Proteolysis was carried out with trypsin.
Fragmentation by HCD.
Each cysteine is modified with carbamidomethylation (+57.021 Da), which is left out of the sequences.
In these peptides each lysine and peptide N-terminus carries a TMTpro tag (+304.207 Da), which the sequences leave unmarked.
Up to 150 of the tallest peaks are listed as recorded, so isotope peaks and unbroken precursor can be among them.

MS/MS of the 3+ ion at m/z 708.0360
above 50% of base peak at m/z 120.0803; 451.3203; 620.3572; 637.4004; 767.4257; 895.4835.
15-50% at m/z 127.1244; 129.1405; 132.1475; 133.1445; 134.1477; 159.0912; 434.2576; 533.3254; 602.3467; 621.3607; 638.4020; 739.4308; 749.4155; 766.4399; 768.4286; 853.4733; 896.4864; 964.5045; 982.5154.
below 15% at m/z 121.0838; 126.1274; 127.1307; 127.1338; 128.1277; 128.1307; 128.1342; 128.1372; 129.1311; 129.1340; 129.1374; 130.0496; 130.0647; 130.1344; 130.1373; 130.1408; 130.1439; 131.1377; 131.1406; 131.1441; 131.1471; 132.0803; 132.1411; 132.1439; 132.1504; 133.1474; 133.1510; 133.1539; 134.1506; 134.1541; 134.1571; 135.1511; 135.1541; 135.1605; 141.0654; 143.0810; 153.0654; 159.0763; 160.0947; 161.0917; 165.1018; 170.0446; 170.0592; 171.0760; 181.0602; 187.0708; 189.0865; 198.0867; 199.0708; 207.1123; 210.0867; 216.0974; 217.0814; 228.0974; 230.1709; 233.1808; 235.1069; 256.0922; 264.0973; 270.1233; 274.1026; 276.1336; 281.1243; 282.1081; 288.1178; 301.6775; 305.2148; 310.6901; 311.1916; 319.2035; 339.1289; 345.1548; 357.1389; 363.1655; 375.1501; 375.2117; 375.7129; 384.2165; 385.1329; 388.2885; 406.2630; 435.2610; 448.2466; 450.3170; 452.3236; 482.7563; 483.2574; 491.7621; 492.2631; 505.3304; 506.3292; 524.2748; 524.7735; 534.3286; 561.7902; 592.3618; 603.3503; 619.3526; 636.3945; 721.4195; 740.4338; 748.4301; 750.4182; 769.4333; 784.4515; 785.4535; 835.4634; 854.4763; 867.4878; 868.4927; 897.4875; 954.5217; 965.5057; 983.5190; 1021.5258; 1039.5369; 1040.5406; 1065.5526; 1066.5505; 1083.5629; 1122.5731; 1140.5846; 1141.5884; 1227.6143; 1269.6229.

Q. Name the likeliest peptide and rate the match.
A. {"EVSFQSTGESEWK": "firm"}

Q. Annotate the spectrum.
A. 120.0803 (imm F), 121.0838 (imm F isotope), 126.1274 (tag reporter), 127.1244 (tag reporter), 127.1307 (tag reporter), 127.1338 (tag reporter), 128.1277 (tag reporter), 128.1307 (tag reporter), 128.1342 (tag reporter), 128.1372 (tag reporter), 129.1311 (tag reporter), 129.1340 (tag reporter), 129.1374 (tag reporter), 129.1405 (tag reporter), 130.1344 (tag reporter), 130.1373 (tag reporter), 130.1408 (tag reporter), 130.1439 (tag reporter), 131.1377 (tag reporter), 131.1406 (tag reporter), 131.1441 (tag reporter), 131.1471 (tag reporter), 132.1411 (tag reporter), 132.1439 (tag reporter), 132.1475 (tag reporter), 132.1504 (tag reporter), 133.1445 (tag reporter), 133.1474 (tag reporter), 133.1510 (tag reporter), 133.1539 (tag reporter), 134.1477 (tag reporter), 134.1506 (tag reporter), 134.1541 (tag reporter), 134.1571 (tag reporter), 135.1511 (tag reporter), 135.1541 (tag reporter), 135.1605 (tag reporter), 141.0654 (internal TG-H2O), 159.0763 (internal TG), 159.0912 (imm W), 160.0947 (imm W isotope), 161.0917 (internal ST-CO), 171.0760 (internal ST-H2O), 187.0708 (internal GE), 189.0865 (internal ST), 198.0867 (internal QS-H2O), 199.0708 (internal ES-H2O), 207.1123 (internal SF-CO), 216.0974 (internal QS), 217.0814 (internal ES), 235.1069 (internal SF), 256.0922 (internal GES-H2O), 274.1026 (internal GES), 276.1336 (internal FQ), 288.1178 (internal TGE), 305.2148 (intact tag), 310.6901 (y(2)-NH3^2), 311.1916 (y(2)-NH3^2 isotope), 319.2035 (y(2)^2), 345.1548 (internal SFQ-H2O), 363.1655 (internal SFQ), 375.1501 (internal STGE), 375.2117 (y(3)-NH3^2), 375.7129 (y(3)-NH3^2 isotope), 406.2630 (a(1)), 434.2576 (b(1)), 435.2610 (b(1) isotope), 451.3203 (y(1)), 452.3236 (y(1) isotope), 482.7563 (y(5)-H2O^2), 483.2574 (y(5)-H2O^2 isotope), 491.7621 (y(5)^2), 492.2631 (y(5)^2 isotope), 505.3304 (a(2)), 506.3292 (a(2) isotope), 533.3254 (b(2)), 534.3286 (b(2) isotope), 561.7902 (y(7)-H2O^2), 592.3618 (a(3)), 602.3467 (b(3)-H2O), 603.3503 (b(3)-H2O isotope), 620.3572 (b(3)), 621.3607 (b(3) isotope), 637.4004 (y(2)), 638.4020 (y(2) isotope), 739.4308 (a(4)), 740.4338 (a(4) isotope), 748.4301 (y(3)-H2O), 749.4155 (b(4)-H2O), 750.4182 (b(4)-H2O isotope), 766.4399 (y(3)), 767.4257 (b(4)), 768.4286 (b(4) isotope), 769.4333 (b(4) 2nd isotope), 835.4634 (y(4)-H2O), 853.4733 (y(4)), 854.4763 (y(4) isotope), 867.4878 (a(5)), 868.4927 (a(5) isotope), 895.4835 (b(5)), 896.4864 (b(5) isotope), 897.4875 (b(5) 2nd isotope), 954.5217 (a(6)), 964.5045 (b(6)-H2O), 965.5057 (b(6)-H2O isotope), 982.5154 (b(6)), 983.5190 (b(6) isotope), 1021.5258 (y(6)-H2O), 1039.5369 (y(6)), 1040.5406 (y(6) isotope), 1065.5526 (b(7)-H2O), 1066.5505 (b(7)-H2O isotope), 1083.5629 (b(7)), 1122.5731 (b(8)-H2O), 1140.5846 (b(8)), 1141.5884 (b(8) isotope), 1227.6143 (y(8)), 1269.6229 (b(9))

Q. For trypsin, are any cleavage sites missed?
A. Count: 0.